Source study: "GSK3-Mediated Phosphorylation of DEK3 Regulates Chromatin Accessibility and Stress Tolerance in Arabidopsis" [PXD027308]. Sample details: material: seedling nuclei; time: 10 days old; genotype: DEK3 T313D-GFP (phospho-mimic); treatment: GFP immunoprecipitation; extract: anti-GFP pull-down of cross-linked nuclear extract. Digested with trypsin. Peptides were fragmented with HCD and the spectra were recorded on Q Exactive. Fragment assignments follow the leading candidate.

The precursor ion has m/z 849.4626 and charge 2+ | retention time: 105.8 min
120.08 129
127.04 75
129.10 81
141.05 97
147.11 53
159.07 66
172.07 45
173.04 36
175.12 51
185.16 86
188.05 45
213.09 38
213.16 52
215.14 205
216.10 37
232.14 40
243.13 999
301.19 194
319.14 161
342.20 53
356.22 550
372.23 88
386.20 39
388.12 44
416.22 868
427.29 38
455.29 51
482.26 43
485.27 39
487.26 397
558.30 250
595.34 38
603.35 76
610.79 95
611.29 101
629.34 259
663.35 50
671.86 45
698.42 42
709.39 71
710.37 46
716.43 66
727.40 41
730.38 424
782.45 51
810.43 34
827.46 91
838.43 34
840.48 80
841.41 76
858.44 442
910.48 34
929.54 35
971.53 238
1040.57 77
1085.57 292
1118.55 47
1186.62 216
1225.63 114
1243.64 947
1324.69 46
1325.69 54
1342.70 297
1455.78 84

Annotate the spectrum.
y1+ (175.12), int IV-CO (185.16), int IV (213.16), a2+ (215.14), int TN (216.10), y2+ (232.14), b2+ (243.13), int EIV (342.20), b3+ (356.22), int GTNL (386.20), y4+ (416.22), a4+ (427.29), b4+ (455.29), y5+ (487.26), y6+ (558.30), b6-H2O+ (595.34), y7+ (629.34), y14-NH3++ (663.35), y14++ (671.86), b7-H2O+ (709.39), b7-NH3+ (710.37), b7+ (727.40), y8+ (730.38), b8+ (840.48), y9-NH3+ (841.41), y9+ (858.44), y10+ (971.53), y11+ (1085.57), y12+ (1186.62), y13-H2O+ (1225.63), y13+ (1243.64), y14-H2O+ (1324.69), y14-NH3+ (1325.69), y14+ (1342.70), y15+ (1455.78)

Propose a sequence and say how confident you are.
#1 IEIVGTNLQTAAAPSGR	0.99

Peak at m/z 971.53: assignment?
At m/z 971.53 the ion is y10+, which denotes the last 10 residues (LQTAAAPSGR), charge 1+.

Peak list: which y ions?
y1, y2, y4, y5, y6, y7, y8, y9, y10, y11, y12, y13, y14 and y15.

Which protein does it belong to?
THO complex subunit 4A (ALY1, Q8L773), residues 160 to 176; it is shared, with other genes numbering 2.